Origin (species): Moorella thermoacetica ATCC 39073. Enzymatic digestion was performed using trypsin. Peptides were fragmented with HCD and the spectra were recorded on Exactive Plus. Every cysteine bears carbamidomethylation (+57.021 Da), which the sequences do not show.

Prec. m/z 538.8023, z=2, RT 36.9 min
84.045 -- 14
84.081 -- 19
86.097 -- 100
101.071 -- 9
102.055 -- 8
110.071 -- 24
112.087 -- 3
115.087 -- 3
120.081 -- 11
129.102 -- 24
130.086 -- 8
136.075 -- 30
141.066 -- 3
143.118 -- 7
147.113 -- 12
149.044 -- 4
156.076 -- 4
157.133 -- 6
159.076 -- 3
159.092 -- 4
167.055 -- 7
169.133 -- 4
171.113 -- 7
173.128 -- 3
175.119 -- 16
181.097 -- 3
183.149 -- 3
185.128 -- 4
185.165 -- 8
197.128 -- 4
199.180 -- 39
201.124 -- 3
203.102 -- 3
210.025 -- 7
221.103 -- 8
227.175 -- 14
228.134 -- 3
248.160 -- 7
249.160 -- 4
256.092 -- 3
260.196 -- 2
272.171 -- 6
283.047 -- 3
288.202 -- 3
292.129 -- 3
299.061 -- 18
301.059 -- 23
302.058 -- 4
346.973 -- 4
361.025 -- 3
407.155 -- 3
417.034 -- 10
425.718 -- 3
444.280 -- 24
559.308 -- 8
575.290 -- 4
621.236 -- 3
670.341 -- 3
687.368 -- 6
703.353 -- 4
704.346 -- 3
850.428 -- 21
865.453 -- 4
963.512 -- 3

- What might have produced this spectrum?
  LLYQDPVTK (very strong)

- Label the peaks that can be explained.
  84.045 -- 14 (immonium Q-17)
84.081 -- 19 (immonium K-17)
86.097 -- 100 (immonium L/I)
101.071 -- 9 (immonium Q)
102.055 -- 8 (unknown)
110.071 -- 24 (unknown)
112.087 -- 3 (unknown)
115.087 -- 3 (unknown)
120.081 -- 11 (unknown)
129.102 -- 24 (y1-18)
130.086 -- 8 (y1-17)
136.075 -- 30 (immonium Y)
141.066 -- 3 (unknown)
143.118 -- 7 (unknown)
147.113 -- 12 (y1)
149.044 -- 4 (unknown)
156.076 -- 4 (unknown)
157.133 -- 6 (unknown)
159.076 -- 3 (unknown)
159.092 -- 4 (unknown)
167.055 -- 7 (unknown)
169.133 -- 4 (int. PV-28)
171.113 -- 7 (unknown)
173.128 -- 3 (int. VT-28)
175.119 -- 16 (unknown)
181.097 -- 3 (unknown)
183.149 -- 3 (unknown)
185.128 -- 4 (unknown)
185.165 -- 8 (unknown)
197.128 -- 4 (int. PV)
199.180 -- 39 (a2)
201.124 -- 3 (int. VT)
203.102 -- 3 (unknown)
210.025 -- 7 (unknown)
221.103 -- 8 (unknown)
227.175 -- 14 (b2)
228.134 -- 3 (unknown)
248.160 -- 7 (y2)
249.160 -- 4 (unknown)
256.092 -- 3 (unknown)
260.196 -- 2 (unknown)
272.171 -- 6 (unknown)
283.047 -- 3 (unknown)
288.202 -- 3 (unknown)
292.129 -- 3 (int. YQ)
299.061 -- 18 (unknown)
301.059 -- 23 (unknown)
302.058 -- 4 (unknown)
346.973 -- 4 (unknown)
361.025 -- 3 (unknown)
407.155 -- 3 (int. YQD)
417.034 -- 10 (unknown)
425.718 -- 3 (y7^2)
444.280 -- 24 (y4)
559.308 -- 8 (y5)
575.290 -- 4 (unknown)
621.236 -- 3 (unknown)
670.341 -- 3 (y6-17)
687.368 -- 6 (y6)
703.353 -- 4 (unknown)
704.346 -- 3 (unknown)
850.428 -- 21 (y7)
865.453 -- 4 (unknown)
963.512 -- 3 (y8)

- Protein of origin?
  NADH dehydrogenase (Quinone) (Moth_1887, Q2RHA2), residues 88 to 96 (shared; other genes: 1).